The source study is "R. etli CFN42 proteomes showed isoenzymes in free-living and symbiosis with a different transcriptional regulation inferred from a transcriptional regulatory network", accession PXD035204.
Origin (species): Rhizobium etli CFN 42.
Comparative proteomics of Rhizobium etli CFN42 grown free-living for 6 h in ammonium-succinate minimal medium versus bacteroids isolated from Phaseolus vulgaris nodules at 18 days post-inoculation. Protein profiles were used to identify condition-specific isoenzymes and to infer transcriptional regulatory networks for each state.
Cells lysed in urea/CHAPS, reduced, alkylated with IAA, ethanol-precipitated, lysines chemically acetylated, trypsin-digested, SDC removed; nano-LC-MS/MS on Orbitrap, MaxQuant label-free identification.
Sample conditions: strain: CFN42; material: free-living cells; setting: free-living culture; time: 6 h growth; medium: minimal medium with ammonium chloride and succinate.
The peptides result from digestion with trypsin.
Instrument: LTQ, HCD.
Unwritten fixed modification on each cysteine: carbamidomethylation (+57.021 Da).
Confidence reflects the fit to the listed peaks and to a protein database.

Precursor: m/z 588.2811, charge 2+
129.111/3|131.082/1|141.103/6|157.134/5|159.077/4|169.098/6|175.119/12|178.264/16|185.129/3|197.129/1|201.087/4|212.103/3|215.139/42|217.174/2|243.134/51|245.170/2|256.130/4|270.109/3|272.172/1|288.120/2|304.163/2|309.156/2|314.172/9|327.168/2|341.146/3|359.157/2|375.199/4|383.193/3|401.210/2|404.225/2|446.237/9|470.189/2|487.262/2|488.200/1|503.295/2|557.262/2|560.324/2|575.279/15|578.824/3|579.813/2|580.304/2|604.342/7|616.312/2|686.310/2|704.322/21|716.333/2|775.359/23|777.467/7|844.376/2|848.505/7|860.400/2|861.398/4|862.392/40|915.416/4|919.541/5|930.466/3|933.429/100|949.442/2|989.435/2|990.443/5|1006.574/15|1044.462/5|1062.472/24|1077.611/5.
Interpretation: IEASAEEAAER
Confidence: 0.99
Modified residues: none | Theoretical neutral mass: 1174.5466 Da | Bonds covered: 10 of 10 | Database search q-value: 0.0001 | From protein: Hypothetical conserved protein (RHE_CH04086, Q2K2V7) | Protein positions: 135-145 | Order taken from the database: none
Labelled peaks: y9+ 933.429, b2+ 243.134, a2+ 215.139, y8+ 862.392, y10+ 1062.472, y7+ 775.359, y6+ 704.322, y5+ 575.279, y1+ 175.119, b3+ 314.172, y4+ 446.237, y10-H2O+ 1044.462, y9-H2O+ 915.416, y3+ 375.199, int(AS) 159.077, int(EA) 201.087, b4-H2O+ 383.193, int(EAS-H2O) 270.109, y2+ 304.163, y6-H2O+ 686.310, y8-H2O+ 844.376, int(EAS) 288.120, int(EASA) 359.157, int(AS-CO) 131.082